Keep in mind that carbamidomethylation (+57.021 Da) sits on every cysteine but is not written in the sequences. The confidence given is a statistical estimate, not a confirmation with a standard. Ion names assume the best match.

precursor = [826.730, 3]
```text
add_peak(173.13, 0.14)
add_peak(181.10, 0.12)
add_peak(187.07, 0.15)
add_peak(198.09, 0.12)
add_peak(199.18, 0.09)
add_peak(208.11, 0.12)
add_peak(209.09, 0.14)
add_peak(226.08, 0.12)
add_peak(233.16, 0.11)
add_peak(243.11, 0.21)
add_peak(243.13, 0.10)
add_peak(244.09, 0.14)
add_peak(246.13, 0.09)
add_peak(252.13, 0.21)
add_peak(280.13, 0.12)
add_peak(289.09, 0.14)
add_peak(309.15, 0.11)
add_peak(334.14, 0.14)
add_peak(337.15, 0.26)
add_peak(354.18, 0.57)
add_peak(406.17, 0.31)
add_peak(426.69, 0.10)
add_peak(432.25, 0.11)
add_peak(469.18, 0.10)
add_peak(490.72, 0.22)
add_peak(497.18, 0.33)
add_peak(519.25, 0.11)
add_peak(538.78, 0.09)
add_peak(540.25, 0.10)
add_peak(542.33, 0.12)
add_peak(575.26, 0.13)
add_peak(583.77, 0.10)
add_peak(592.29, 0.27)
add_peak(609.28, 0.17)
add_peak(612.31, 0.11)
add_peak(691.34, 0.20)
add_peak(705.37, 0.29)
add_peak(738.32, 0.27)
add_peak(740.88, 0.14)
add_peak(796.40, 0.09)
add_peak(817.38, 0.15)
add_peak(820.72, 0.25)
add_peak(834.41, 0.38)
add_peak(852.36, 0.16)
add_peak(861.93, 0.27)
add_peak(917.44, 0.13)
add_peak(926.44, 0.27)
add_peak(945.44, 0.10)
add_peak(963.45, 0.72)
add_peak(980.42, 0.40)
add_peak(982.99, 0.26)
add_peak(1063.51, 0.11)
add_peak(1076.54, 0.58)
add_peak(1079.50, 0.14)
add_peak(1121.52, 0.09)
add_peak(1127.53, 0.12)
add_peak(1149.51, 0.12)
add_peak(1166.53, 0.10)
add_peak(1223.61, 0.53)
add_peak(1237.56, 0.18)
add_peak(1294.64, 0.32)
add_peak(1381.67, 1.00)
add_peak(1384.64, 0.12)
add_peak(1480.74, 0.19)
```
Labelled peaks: 208.11 = b2-H2O, 209.09 = b2-NH3, 226.08 = int. EN-H2O, 243.11 = int. NQ, 243.13 = int. LE, 244.09 = int. EN, 280.13 = b3-NH3, 337.15 = b4-NH3, 354.18 = b4, 432.25 = y3, 497.18 = b5-NH3, 538.78 = y8^2+, 575.26 = y4-NH3, 592.29 = y4, 609.28 = b6-H2O, 612.31 = y9^2+, 691.34 = y11^2+, 705.37 = y5, 738.32 = b7-H2O, 740.88 = y12^2+, 796.40 = y13-NH3^2+, 817.38 = y6-NH3, 820.72 = parent-H2O^3+, 834.41 = y6, 852.36 = b8-H2O, 861.93 = y14^2+, 917.44 = y15-H2O^2+, 926.44 = y15^2+, 945.44 = y7-H2O, 963.45 = y7, 980.42 = b9-H2O, 982.99 = y16^2+, 1076.54 = y8, 1079.50 = b10-H2O, 1166.53 = b20^2+, 1223.61 = y9, 1237.56 = b12-H2O, 1294.64 = y10, 1381.67 = y11, 1480.74 = y12
Peptide matches:
- QPAGCLENQVSAFLEEICREK: 99%
Modifications: only the fixed ones | Explained intensity: 76% | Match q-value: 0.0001

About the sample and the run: Protease for the digest: trypsin.